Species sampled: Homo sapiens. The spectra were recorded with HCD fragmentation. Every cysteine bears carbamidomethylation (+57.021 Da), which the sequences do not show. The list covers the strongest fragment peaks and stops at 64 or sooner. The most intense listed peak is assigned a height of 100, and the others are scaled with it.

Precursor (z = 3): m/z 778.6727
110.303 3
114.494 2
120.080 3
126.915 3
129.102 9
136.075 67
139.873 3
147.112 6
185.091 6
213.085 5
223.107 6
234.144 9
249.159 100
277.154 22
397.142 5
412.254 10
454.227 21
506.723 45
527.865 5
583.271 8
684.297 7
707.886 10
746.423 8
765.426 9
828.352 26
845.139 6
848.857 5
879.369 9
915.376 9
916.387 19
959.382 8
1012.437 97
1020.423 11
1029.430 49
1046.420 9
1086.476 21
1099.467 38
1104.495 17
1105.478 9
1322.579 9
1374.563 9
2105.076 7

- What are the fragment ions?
  147.112 (y1 +K) | 234.144 (y2 +S) | 454.227 (y4 +GY) | 583.271 (y5 +E) | 828.352 (y7 +NM) | 915.376 (y8 +S) | 1012.437 (y9 +P) | 506.723 (y9(2+)) | 1099.467 (y10 +S) | 1374.563 (y13 +GSM) | 1029.430 (y20(2+)) | 277.154 (b2 +YI) | 1104.495 (b11) | 1322.579 (b13 +MS) | 129.102 (y1-18) | 1020.423 (y20-18(2+)) | 1086.476 (b11-18) | 249.159 (a2) | 185.091 (int(SP)) | 136.075 (imm(Y))

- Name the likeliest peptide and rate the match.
  YIGSN[+0.9840]HSSLGSMSPSNMEGYSK (99%)